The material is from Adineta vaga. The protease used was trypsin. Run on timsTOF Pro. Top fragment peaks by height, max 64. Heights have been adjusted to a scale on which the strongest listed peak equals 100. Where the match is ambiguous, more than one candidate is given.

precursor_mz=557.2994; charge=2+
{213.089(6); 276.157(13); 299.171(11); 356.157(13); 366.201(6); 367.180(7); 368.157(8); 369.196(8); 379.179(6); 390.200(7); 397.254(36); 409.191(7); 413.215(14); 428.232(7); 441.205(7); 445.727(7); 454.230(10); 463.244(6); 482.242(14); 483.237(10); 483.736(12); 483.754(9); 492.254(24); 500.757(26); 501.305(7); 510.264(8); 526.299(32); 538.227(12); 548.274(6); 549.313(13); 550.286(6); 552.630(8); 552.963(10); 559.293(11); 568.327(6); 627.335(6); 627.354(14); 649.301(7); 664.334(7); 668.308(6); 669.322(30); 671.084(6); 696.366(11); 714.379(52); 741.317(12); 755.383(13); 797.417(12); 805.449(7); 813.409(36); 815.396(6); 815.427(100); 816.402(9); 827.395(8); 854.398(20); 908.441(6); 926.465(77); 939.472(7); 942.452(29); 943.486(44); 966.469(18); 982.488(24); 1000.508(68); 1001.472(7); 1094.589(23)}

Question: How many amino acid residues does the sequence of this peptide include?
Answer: Its length is 10 residues.

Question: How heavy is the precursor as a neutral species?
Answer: Neutral mass = 2 × (m/z − 1.00728) = 1112.584 Da.

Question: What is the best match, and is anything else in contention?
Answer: IGQTSTEHLK
Certainty: 99%
Other contenders: none

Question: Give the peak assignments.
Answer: 397.254 = y(3) +HLK, 526.299 = y(4) +E, 714.379 = y(6) +ST, 815.427 = y(7) +T, 943.486 = y(8) +Q, 1000.508 = y(9) +G, 500.757 = y(9)²⁺, 299.171 = b(3) +IGQ, 854.398 = b(8), 696.366 = y(6)-H2O, 797.417 = y(7)-H2O, 926.465 = y(8)-NH3, 463.244 = y(8)-H2O²⁺, 982.488 = y(9)-H2O, 368.157 = internal TEH